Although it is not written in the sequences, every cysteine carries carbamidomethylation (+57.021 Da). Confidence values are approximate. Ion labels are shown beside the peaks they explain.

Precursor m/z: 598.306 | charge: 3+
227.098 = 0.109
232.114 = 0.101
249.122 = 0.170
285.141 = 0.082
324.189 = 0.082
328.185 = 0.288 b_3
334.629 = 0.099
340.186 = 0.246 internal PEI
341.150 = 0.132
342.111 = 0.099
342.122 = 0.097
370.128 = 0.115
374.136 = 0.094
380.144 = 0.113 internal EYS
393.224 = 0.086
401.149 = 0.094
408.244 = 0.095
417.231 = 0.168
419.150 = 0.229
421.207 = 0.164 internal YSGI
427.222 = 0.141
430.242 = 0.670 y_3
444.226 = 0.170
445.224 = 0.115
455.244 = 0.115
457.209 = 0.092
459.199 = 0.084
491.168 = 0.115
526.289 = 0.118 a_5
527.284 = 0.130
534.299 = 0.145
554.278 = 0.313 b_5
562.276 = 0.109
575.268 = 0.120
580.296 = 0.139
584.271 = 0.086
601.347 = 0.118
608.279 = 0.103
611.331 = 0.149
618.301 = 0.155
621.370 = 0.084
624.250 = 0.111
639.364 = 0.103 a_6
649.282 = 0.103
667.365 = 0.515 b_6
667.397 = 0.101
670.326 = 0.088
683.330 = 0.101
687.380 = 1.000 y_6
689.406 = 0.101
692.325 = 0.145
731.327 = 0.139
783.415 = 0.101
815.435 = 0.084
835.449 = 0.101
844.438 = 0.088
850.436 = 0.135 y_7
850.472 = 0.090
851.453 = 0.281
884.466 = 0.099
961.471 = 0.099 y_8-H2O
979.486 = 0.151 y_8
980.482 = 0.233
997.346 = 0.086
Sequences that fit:
  LVDPEIFEYSGIWPK 0.99
PTMs: none; Formula: C87H125N17O24; Calculated mass: 1791.9083 Da; Backbone bonds with an ion: 7 of 14; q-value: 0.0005

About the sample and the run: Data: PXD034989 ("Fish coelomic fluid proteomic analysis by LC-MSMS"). The protease used was trypsin. Data were collected on timsTOF Pro.